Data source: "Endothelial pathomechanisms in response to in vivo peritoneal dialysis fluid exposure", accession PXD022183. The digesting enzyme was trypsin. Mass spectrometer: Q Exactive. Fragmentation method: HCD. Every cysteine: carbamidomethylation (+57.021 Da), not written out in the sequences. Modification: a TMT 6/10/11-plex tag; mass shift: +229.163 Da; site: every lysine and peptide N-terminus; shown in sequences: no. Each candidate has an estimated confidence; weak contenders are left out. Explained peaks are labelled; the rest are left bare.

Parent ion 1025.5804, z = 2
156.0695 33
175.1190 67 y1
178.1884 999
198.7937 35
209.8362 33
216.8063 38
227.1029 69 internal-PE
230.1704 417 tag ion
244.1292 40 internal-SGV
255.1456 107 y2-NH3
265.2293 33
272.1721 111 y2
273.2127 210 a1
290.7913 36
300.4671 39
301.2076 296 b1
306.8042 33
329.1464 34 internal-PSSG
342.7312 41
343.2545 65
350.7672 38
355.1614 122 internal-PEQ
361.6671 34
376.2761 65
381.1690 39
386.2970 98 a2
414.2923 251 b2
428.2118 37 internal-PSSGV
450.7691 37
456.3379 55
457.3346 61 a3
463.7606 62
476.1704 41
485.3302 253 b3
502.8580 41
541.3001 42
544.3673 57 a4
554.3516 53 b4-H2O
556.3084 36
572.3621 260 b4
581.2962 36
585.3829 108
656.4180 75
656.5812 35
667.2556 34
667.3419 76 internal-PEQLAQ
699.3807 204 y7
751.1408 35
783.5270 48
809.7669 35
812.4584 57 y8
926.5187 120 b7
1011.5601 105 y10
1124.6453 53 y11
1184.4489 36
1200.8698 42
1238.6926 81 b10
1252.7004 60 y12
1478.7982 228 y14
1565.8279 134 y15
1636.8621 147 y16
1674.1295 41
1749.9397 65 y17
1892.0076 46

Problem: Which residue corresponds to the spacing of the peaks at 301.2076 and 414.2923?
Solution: Peak-to-peak difference 113.0847; matches leucine or isoleucine (L/I), residue mass 113.0841.

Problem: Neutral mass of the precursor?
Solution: Neutral mass = 2 × (m/z − 1.00728) = 2049.146 Da.

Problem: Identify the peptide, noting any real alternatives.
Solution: ALASPEQLAQLPSSGVPR (prob. 99%)

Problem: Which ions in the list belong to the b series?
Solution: b1, b2, b3, b4, b7 and b10.

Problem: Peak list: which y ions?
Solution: y1, y2, y7, y8, y10, y11, y12, y14, y15, y16 and y17.

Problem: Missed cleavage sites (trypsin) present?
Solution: It has none.